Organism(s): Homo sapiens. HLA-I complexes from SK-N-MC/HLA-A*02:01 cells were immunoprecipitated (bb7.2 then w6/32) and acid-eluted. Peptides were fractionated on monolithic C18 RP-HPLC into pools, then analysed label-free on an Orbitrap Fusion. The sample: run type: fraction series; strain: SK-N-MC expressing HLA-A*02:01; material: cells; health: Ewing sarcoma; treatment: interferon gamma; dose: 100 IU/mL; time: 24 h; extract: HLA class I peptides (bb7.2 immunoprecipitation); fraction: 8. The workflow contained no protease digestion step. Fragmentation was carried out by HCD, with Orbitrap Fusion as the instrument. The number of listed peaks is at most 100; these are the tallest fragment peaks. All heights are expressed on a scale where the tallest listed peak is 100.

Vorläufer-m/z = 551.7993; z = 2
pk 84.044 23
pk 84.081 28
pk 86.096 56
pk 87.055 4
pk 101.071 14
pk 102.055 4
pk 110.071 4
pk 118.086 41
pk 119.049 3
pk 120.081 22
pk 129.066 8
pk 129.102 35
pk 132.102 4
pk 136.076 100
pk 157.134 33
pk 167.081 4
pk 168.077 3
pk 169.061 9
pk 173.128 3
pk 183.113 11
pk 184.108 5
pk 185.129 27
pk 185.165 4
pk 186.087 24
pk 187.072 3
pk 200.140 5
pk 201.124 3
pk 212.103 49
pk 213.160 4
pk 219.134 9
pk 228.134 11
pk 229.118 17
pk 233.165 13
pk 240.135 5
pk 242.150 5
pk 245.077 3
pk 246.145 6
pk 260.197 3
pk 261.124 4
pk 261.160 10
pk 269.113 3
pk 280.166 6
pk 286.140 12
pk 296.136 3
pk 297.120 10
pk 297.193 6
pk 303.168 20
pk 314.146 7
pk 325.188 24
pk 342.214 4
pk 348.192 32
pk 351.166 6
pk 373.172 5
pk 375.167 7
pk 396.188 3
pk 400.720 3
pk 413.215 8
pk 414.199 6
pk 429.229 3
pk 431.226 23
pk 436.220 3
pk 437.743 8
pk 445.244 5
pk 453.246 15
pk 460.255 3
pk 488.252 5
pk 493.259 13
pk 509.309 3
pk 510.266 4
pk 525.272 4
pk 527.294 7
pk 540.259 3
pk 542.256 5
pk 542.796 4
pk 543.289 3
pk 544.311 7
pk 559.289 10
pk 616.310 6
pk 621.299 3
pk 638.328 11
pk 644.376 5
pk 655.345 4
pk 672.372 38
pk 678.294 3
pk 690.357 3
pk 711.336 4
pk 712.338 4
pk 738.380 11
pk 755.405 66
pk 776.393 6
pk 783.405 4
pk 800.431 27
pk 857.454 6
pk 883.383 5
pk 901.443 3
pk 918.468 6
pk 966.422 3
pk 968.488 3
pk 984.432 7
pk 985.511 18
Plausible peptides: {"ALYPNIQGQV": "near certain, 99%"}
Calculated monoisotopic mass: 1101.5819 Da; Precursor mass error: +2.0 ppm; Matched intensity: 71%; Backbone bonds with an ion: 8 of 9; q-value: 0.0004
Peak labels: 84.044: immonium Q-NH3, 86.096: immonium L/I, 87.055: immonium N, 101.071: immonium Q, 118.086: y1, 136.076: immonium Y, 157.134: a2, 184.108: internal PN-CO, 185.129: b2, 186.087: internal QG, 212.103: internal PN, 228.134: y2-H2O, 229.118: y2-NH3, 242.150: internal IQ, 246.145: y2, 261.124: internal YP, 286.140: y3-NH3, 303.168: y3, 314.146: internal QGQ, 325.188: internal PNI, 348.192: b3, 375.167: internal YPN, 413.215: y4-H2O, 414.199: y4-NH3, 431.226: y4, 445.244: b4, 453.246: internal PNIQ, 488.252: internal LYPN, 510.266: internal PNIQG, 542.256: b5-NH3, 542.796: precursor-H2O^2+, 543.289: precursor-NH3^2+, 544.311: y5, 559.289: b5, 638.328: internal PNIQGQ, 644.376: a6, 655.345: b6-NH3, 672.372: b6, 738.380: y7-NH3, 755.405: y7, 783.405: b7-NH3, 800.431: b7, 857.454: b8, 901.443: y8-NH3, 918.468: y8, 968.488: b9-NH3, 985.511: b9
Likely also present: FLYTGEGDTV, 2+, precursor 551.26. Ions: 219.134: y2, 261.160: b2, 525.272: b4, 678.294: y7, 711.336: b6, 883.383: b8, 984.432: b9